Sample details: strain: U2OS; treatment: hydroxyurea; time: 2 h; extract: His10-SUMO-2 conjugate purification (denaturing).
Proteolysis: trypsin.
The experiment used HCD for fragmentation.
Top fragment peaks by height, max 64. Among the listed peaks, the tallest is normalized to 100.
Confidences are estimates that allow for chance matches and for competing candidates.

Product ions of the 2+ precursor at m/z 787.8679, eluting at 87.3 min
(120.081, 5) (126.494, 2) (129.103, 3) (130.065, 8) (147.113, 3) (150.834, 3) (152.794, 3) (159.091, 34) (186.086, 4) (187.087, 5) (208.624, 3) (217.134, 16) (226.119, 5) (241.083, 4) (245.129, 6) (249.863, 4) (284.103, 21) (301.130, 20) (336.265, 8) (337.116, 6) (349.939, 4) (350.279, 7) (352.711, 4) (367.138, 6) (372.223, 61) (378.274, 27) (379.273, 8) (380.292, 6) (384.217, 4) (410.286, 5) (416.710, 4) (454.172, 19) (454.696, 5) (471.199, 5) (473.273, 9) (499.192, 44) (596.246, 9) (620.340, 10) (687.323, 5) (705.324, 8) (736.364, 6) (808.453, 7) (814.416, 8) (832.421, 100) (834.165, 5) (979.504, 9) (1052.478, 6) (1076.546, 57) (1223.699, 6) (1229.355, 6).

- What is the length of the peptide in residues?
  Residue count: 13.

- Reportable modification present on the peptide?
  Yes, namely cyclisation to pyroglutamate on the N-terminus.

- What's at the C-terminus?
  K = lysine.

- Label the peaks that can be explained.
  147.113 [y1 +K], 372.223 [y3 +PQ], 473.273 [y4 +T], 620.340 [y5 +F], 832.421 [y7 +PD], 416.710 [y7^2+], 979.504 [y8 +F], 1076.546 [y9 +P], 499.192 [b4], 596.246 [b5 +P], 129.103 [y1-H2O], 814.416 [y7-H2O], 367.138 [b3-H2O], 471.199 [a4], 217.134 [internal-PF-CO], 226.119 [internal-PQ], 245.129 [internal-PF], 301.130 [internal-WN], 705.324 [internal-PFPDFT], 120.081 [imm F], 159.091 [imm W]

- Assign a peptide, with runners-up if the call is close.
  #1 [Gln->pyro-Glu]-QSWNPFPDFTPQK, 99%